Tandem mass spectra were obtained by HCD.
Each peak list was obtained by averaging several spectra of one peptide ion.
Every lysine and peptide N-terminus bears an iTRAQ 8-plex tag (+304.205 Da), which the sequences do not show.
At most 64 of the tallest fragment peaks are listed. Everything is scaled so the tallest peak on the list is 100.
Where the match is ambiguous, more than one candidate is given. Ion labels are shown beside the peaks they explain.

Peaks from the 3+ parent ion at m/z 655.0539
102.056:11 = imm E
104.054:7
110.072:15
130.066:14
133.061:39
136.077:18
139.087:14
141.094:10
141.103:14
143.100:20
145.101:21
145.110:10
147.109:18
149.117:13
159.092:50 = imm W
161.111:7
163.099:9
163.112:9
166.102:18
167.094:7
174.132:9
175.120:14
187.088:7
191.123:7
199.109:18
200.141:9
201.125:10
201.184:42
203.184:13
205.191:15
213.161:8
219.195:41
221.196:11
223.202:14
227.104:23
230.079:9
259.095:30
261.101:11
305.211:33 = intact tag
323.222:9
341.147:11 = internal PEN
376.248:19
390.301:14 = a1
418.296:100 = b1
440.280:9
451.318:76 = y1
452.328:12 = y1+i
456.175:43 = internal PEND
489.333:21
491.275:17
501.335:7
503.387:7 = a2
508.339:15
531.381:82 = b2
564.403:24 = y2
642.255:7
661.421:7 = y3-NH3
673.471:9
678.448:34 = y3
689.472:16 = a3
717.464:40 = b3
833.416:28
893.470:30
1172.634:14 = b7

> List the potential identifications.
IIWPENDINLK (99%)

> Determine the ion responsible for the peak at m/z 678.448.
The annotation at m/z 678.448 is y3, which stands for the last 3 residues (NLK), charge 1+.

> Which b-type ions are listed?
b1, b2, b3 and b7.